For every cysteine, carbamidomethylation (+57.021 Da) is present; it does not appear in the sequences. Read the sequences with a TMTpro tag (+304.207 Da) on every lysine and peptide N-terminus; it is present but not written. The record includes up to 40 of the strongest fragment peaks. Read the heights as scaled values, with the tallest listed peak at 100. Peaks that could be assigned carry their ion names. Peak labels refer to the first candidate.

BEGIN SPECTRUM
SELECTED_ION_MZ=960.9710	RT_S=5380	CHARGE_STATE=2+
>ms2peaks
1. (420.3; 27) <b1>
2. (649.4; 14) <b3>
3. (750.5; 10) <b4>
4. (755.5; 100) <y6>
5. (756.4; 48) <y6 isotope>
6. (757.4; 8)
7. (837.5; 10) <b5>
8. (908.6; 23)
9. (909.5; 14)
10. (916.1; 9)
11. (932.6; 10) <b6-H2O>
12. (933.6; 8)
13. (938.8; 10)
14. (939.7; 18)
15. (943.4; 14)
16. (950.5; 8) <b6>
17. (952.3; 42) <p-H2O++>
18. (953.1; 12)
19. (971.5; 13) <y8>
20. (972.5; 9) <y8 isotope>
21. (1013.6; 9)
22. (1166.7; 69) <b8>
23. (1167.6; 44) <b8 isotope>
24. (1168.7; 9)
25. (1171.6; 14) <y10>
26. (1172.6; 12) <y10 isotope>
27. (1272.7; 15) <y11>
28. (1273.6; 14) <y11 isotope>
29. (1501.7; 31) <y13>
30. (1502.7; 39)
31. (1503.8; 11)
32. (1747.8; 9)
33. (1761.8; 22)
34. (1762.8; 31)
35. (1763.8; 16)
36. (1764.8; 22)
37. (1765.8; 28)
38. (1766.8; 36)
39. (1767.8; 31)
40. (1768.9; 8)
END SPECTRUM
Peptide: DTQTSITDSCAVYR - 0.90
Chemical formula: C73[13C]7H130N20[15N]2O30S; Monoisotopic mass: 1919.9219 Da; Error: +2.9 ppm; Matched intensity: 56%; Protein match: Signal recognition particle receptor subunit beta (SRPRB, Q9Y5M8); Protein positions: 91-104; Taxon: Homo sapiens; Order not shown by the fragments: T2-Q3, T7-D8, S9-R14

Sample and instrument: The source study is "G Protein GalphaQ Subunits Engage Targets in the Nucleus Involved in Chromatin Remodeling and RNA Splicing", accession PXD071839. This one is from Homo sapiens. Sample details: strain: HEK293A; material: cells; extract: streptavidin pulldown of biotinylated proteins; multiplexed conditions: Galphaq(Q209L)-TurboID, Galphaq(wild type)-TurboID, TurboID-CaaX control. Cleavage enzyme: trypsin. The peptide ions were fragmented by CID; the mass spectrometer was Orbitrap Fusion. The fragment scans are low resolution (about ±0.5 m/z).